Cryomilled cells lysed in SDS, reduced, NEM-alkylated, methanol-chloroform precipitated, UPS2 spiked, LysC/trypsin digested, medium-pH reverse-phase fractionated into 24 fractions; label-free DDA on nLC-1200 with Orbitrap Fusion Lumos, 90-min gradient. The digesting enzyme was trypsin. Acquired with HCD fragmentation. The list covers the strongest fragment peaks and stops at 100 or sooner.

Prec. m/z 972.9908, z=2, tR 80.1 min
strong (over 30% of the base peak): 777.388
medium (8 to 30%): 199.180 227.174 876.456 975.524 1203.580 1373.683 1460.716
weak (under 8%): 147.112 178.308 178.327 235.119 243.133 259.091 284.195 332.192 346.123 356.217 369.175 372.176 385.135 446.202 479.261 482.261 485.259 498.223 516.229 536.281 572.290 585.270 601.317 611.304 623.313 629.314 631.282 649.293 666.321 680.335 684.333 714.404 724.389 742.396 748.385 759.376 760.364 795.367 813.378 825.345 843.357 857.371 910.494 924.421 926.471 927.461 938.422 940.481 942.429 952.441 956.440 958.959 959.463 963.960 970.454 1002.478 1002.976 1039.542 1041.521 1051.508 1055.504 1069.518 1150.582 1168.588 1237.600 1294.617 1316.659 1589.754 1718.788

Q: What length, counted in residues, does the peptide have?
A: Residue count: 18.

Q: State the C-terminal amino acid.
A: Lysine, i.e. K.

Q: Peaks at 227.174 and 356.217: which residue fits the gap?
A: Subtraction gives 129.043, which matches the residue mass of glutamate (E) (129.043).

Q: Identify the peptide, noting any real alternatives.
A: LLEESGLC[Nethylmaleimide]VVPGSGFGQK
Conf.: almost certain, 99%

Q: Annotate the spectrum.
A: 147.112 -> y1 | 199.180 -> a2 | 227.174 -> b2 | 243.133 -> LE internal | 259.091 -> EE internal | 332.192 -> y3 | 346.123 -> EES internal | 356.217 -> b3 | 372.176 -> LEE internal | 446.202 -> PGSGF internal | 479.261 -> y4 | 485.259 -> b4 | 536.281 -> y5 | 572.290 -> b5 | 601.317 -> a6 | 611.304 -> b6-H2O | 623.313 -> y6 | 629.314 -> b6 | 680.335 -> y7 | 714.404 -> a7 | 724.389 -> b7-H2O | 742.396 -> b7 | 759.376 -> y8-H2O | 760.364 -> y8-NH3 | 777.388 -> y8 | 876.456 -> y9 | 952.441 -> b8-H2O | 970.454 -> b8 | 975.524 -> y10 | 1041.521 -> a9 | 1051.508 -> b9-H2O | 1069.518 -> b9 | 1150.582 -> b10-H2O | 1168.588 -> b10 | 1203.580 -> y11 | 1316.659 -> y12 | 1373.683 -> y13 | 1460.716 -> y14 | 1589.754 -> y15 | 1718.788 -> y16